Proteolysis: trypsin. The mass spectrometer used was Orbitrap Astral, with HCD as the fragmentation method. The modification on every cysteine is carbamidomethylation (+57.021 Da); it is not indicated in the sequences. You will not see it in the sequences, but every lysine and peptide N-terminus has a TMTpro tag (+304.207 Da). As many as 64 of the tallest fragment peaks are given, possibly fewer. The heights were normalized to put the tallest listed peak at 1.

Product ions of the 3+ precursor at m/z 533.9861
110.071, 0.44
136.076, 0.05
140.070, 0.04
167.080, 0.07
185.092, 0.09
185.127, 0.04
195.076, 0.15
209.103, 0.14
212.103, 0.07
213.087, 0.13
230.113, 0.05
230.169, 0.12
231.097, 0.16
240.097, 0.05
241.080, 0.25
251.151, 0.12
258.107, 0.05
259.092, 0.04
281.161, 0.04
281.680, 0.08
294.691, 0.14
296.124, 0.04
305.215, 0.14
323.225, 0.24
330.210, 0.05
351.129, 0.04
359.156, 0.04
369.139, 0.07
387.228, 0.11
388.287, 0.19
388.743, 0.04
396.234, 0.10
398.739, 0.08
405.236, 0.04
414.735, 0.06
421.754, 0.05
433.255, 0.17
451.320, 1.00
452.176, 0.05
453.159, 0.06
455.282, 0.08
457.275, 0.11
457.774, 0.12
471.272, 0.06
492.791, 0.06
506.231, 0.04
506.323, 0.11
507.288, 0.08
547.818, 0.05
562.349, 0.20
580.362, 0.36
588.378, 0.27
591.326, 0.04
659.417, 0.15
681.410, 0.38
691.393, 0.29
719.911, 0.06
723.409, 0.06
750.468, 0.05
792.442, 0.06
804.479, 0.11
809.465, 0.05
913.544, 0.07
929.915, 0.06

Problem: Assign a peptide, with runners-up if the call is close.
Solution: ALSDLHAHK [almost certain]

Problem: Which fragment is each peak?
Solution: 110.071 -> immonium H, 294.691 -> y_2++, 305.215 -> cleaved tag, 330.210 -> y_3++, 398.739 -> y_4++, 451.320 -> y_1, 455.282 -> y_5++, 471.272 -> b_6++, 588.378 -> y_2, 659.417 -> y_3, 691.393 -> b_4, 804.479 -> b_5

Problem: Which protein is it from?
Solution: Hemoglobin subunit alpha (HBA1, P69905), residues 83 to 91.

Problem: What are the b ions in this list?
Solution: b4, b5 and b6.